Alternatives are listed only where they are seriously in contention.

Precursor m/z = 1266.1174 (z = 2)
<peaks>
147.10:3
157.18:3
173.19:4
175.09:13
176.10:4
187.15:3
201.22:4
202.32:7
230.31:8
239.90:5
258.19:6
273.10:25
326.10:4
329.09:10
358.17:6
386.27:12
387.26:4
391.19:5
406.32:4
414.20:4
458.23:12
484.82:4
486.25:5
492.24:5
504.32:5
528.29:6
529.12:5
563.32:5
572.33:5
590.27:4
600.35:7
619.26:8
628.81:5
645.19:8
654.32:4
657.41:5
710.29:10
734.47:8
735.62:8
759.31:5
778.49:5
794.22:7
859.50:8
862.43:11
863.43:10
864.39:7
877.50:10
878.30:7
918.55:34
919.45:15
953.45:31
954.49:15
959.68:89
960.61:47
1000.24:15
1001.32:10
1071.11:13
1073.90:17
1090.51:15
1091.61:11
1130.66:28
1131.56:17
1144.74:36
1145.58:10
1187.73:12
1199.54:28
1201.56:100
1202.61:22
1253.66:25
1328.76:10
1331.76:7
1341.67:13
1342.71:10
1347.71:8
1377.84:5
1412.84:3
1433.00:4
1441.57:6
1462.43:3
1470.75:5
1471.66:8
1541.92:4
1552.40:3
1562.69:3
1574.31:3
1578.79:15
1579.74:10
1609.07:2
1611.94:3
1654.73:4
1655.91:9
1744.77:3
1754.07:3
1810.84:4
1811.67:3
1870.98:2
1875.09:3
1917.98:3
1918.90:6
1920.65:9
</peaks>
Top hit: SNAIFGMGVLAEHGGHPAQEHFPK
Confidence in the match: confident
Modifications: none; Formula: C113H167N33O32S; Theoretical neutral mass: 2530.2176 Da; Share of listed intensity explained: 29%; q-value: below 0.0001; Source protein: Importin-4 (IPO4, Q8TEX9); Location: 917-940; Species: Homo sapiens; Measured neutral mass: 2530.220 Da
Ions assigned: 1144.74 [b22++], 953.45 [y8], 273.10 [b3], 1073.90 [y20++], 1000.24 [y19++], 954.49 [y8 M+1], 1578.79 [b16], 1090.51 [y9], 1071.11 [b21++], 1341.67 [y12], 386.27 [b4], 1091.61 [y9 M+1], 1342.71 [y12 M+1], 1579.74 [b16 M+1], 877.50 [b9 or y16++], 859.50 [b9-H2O], 358.17 [a4], 528.29 [y4], 1441.57 [b15], 1470.75 [y13], 572.33 [b6-H2O], 657.41 [y5], 778.49 [b8], 391.19 [y3], 590.27 [b6], 387.26 [b4 M+1], 1654.73 [y15], 1810.84 [y17], 1811.67 [y17 M+1], 147.10 [y1]

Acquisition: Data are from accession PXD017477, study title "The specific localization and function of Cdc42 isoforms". The sample analysed here came from Homo sapiens. Sample details: strain: HEK; material: cell lysate; extract: GFP-Trap immunoprecipitation, on-bead trypsin/LysC digest; time: 2 days after transfection. Proteolysis: trypsin. MS/MS on Orbitrap Fusion, fragmentation by HCD. MS2 resolution: low (0.5 m/z tolerance).